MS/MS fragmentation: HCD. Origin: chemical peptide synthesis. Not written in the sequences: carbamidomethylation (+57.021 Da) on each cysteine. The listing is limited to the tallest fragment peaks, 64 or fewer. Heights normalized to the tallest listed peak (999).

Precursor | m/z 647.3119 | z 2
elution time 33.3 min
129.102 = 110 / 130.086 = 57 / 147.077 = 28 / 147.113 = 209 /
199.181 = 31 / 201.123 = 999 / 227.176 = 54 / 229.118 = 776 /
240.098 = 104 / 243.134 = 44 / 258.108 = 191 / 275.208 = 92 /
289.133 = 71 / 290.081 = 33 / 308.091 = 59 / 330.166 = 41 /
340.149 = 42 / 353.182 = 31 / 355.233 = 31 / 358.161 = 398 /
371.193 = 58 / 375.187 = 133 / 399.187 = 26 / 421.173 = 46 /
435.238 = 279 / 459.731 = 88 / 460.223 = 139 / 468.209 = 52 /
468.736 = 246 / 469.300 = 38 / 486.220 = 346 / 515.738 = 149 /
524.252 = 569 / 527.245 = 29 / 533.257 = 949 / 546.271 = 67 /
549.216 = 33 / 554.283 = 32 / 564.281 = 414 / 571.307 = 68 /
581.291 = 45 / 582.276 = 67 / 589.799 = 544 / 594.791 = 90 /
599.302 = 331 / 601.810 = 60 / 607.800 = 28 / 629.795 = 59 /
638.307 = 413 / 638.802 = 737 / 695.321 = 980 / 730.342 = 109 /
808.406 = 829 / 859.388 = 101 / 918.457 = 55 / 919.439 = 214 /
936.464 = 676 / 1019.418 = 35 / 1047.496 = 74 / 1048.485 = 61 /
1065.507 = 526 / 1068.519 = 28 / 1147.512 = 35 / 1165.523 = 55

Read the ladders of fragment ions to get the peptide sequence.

Precursor m/z 647.3119 at 2+ works out to 1292.609 Da neutral mass.

y series, C-terminal residue first, counted from water plus a proton (19.018):
y1 147.113: +128.095 = K
y2 275.208: +128.095 = K
y3 435.238: +160.030 = C(+57.02)
y4 564.281: +129.043 = E
y5 695.321: +131.040 = M
y6 808.406: +113.085 = L/I
y7 936.464: +128.058 = Q
y8 1065.507: +129.043 = E
Delta mass, final y ion to intact peptide (MH+): 228.11 = possibly D + L/I, or E + V, or M + P

b series, read from the N-terminus, starting from a proton (1.007):
b2 229.118: +228.111 = possibly D + L/I, or E + V, or M + P
b3 358.161: +129.043 = E
b4 486.220: +128.059 = Q
b5 599.302: +113.082 = L/I
b6 730.342: +131.040 = M
b7 859.388: +129.046 = E
b8 1019.418: +160.030 = C(+57.02)
b9 1147.512: +128.094 = K
Going from the last b ion to the whole peptide (MH+ minus water): 128.09 = K

Sequence with mass gaps: [gap 228.111]EQLMECKK. L stands for leucine or isoleucine, which have the same mass.

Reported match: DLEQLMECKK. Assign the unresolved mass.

Gap 228.111 -> DL (228.111)
Peptide mass: 1292.610 Da (calculated).

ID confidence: 99%
Peak labels: 129.10 y1-H2O | 130.09 y1-NH3 | 147.11 y1 | 201.12 a2 | 229.12 b2 | 240.10 int EQ-H2O | 243.13 int LE | 258.11 int EQ | 275.21 y2 | 289.13 int CK | 290.08 int EC | 330.17 a3 | 340.15 b3-H2O | 353.18 int LEQ-H2O | 358.16 b3 | 371.19 int LEQ | 435.24 y3 | 459.73 y7-H2O²⁺ | 460.22 y7-NH3²⁺ | 468.21 b4-H2O | 468.74 y7²⁺ | 486.22 b4 | 524.25 y8-H2O²⁺ | 533.26 y8²⁺ | 546.27 y4-H2O | 549.22 int MECK | 564.28 y4 | 571.31 a5 | 581.29 b5-H2O | 582.28 b5-NH3 | 589.80 y9²⁺ | 599.30 b5 | 638.31 p-H2O²⁺ | 638.80 p-NH3²⁺ | 695.32 y5 | 730.34 b6 | 808.41 y6 | 859.39 b7 | 918.46 y7-H2O | 919.44 y7-NH3 | 936.46 y7 | 1019.42 b8 | 1047.50 y8-H2O | 1048.49 y8-NH3 | 1065.51 y8 | 1147.51 b9